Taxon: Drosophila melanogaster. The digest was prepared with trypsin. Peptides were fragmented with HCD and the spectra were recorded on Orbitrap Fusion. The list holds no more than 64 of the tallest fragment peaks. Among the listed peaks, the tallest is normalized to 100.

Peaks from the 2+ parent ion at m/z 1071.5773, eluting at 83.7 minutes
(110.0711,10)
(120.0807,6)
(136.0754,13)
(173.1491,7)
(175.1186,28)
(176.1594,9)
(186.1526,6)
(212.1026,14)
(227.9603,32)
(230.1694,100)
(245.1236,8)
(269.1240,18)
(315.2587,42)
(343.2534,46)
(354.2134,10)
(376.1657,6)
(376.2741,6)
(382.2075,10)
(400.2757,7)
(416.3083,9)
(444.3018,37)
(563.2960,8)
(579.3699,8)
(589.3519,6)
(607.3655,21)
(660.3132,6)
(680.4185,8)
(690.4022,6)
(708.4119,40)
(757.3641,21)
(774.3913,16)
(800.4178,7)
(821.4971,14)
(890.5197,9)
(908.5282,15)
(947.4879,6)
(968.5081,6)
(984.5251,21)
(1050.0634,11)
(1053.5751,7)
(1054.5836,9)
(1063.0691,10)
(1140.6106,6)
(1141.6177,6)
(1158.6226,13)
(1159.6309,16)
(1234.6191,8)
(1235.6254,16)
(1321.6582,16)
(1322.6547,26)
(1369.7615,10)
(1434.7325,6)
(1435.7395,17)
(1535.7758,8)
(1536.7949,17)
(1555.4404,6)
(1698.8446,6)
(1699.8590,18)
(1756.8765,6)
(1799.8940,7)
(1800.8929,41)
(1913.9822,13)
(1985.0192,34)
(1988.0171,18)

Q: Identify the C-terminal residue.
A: Arginine (R)

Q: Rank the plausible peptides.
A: [+229.1629]-LTYTLSYSPLPNGIMSR
How sure: very strong

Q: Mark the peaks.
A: 230.1694 -> intact tag, 343.2534 -> b1, 315.2587 -> a1, 708.4119 -> b4, 444.3018 -> b2, 175.1186 -> y1, 984.5251 -> y9, 607.3655 -> b3, 757.3641 -> y7-NH3, 269.1240 -> int(PNG), 774.3913 -> y7, 1321.6582 -> y12, 1159.6309 -> b8 iso1, 908.5282 -> b6, 821.4971 -> b5, 212.1026 -> int(PN), 136.0754 -> imm. Y, 1158.6226 -> b8, 382.2075 -> int(LPNG), 1063.0691 -> parent-NH3++, 416.3083 -> a2, 1054.5836 -> b7-H2O iso1, 890.5197 -> b6-H2O, 1535.7758 -> y14, 579.3699 -> a3, 680.4185 -> a4, 1234.6191 -> y11, 563.2960 -> y5, 245.1236 -> y2-NH3, 1053.5751 -> b7-H2O, 1799.8940 -> y16, 376.1657 -> y3-NH3, 1698.8446 -> y15, 690.4022 -> b4-H2O, 589.3519 -> b3-H2O, 1141.6177 -> b8-H2O iso1, 1140.6106 -> b8-H2O, 660.3132 -> y6-NH3, 1434.7325 -> y13

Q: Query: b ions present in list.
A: b1, b2, b3, b4, b5, b6 and b8.

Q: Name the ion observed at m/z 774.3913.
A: The ion y7 gives the peak at m/z 774.3913; it corresponds to the last 7 residues (PNGIMSR), charge 1+.

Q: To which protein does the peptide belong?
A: Terribly reduced optic lobes, isoform BD (trol, A0ACD4DAU3), residues 2132 to 2148.